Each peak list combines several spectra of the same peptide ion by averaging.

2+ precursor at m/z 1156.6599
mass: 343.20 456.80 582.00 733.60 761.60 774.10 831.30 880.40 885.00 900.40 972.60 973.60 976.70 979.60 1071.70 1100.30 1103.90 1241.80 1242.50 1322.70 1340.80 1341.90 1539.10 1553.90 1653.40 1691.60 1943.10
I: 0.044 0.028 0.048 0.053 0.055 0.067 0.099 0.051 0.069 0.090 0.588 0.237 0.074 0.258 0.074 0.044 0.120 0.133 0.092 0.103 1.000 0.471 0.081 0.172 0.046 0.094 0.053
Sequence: ILETFRPDVIIAIGGGGFIPAR (prob. 0.90)
Modified residues: none
Theoretical neutral mass: 2311.3052 Da
Explained intensity: 67%
Bond coverage: 6 of 21
Peak assignments: y14+ at 1340.80 | b8+ at 972.60 | y14+ iso1 at 1341.90 | b8+ iso1 at 973.60 | y13+ at 1241.80 | y9+ at 831.30 | b14+ at 1539.10 | b19-H2O++ at 976.70 | b9+ at 1071.70 | y3+ at 343.20 | y21++ at 1100.30

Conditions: Species sampled: Schizosaccharomyces pombe. Fragmentation | CID. Fragment m/z values are accurate only to about 0.5.